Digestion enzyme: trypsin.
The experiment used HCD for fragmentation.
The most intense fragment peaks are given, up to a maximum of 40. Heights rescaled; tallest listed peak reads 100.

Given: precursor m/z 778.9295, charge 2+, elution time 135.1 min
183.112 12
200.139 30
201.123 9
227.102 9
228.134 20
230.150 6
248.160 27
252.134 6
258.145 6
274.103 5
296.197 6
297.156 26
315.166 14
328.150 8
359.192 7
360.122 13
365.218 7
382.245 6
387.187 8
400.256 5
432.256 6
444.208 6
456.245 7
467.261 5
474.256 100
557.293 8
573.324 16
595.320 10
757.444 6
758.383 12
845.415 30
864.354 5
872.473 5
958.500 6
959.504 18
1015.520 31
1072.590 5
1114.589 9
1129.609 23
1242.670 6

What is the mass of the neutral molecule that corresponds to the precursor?
1555.844 Da = 2 × (m/z − 1.00728).

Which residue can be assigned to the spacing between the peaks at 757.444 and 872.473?
Between the peaks lies a gap of 115.029, matching aspartate (D), for which the residue mass is 115.027.

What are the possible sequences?
GGLSIGLSDAIVPETK
Certainty: 99%

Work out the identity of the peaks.
183.112: internal-LS-18
200.139: a3
201.123: internal-LS
227.102: internal-PE
228.134: b3
230.150: y2-18
248.160: y2
258.145: internal-GLS
274.103: internal-SDA
297.156: b4-18
315.166: b4
328.150: internal-PET
359.192: y3-18
387.187: internal-LSDA
456.245: y4-18
467.261: b6-18
474.256: y4
573.324: y5
757.444: y7
872.473: y8
959.504: y9
1072.590: y10
1129.609: y11

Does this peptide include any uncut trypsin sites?
No site was missed.

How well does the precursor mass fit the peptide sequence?
Against the calculated m/z of 778.9301, the error is -0.8 ppm.